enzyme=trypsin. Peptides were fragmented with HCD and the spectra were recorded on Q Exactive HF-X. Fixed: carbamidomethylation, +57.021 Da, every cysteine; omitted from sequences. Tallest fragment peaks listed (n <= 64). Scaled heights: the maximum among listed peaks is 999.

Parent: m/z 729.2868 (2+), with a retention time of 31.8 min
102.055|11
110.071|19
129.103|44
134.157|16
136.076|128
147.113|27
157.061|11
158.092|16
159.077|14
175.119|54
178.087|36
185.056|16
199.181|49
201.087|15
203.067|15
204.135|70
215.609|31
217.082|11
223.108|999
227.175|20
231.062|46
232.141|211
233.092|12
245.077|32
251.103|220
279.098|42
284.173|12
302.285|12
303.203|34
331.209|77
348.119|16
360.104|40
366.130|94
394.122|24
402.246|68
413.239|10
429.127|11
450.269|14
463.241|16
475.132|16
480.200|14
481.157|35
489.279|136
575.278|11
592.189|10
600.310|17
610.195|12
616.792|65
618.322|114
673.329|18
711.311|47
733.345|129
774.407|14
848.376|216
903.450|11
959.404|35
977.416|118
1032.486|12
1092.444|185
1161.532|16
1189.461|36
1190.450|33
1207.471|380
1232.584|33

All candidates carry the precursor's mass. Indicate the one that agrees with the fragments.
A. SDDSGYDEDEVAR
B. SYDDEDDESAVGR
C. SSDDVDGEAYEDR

Answer: B (SYDDEDDESAVGR). b and y ions matched: 2 for A, 15 for B and 1 for C.

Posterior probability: 0.99
Peak assignments:
175.12  y1
232.14  y2
331.21  y3
402.25  y4
489.28  y5
618.32  y6
733.35  y7
848.38  y8
977.42  y9
1092.44  y10
1207.47  y11
251.10  b2
366.13  b3
481.16  b4
610.20  b5
158.09  y1-NH3
600.31  y6-H2O
959.40  y9-H2O
1189.46  y11-H2O
1190.45  y11-NH3
233.09  b2-H2O
348.12  b3-H2O
592.19  b5-H2O
223.11  a2
159.08  SA internal
203.07  DD-CO internal
217.08  ES internal
231.06  DD internal
245.08  DE internal
279.10  YD internal
360.10  DDE internal
394.12  YDD internal
475.13  DDED internal
102.06  immonium E
136.08  immonium Y
Looks chimeric with: LIAEEEAKEEAAR (2+), giving b2 227.18, y5 575.28, y7 774.41, y8 903.45, y10 1161.53, y11 1232.58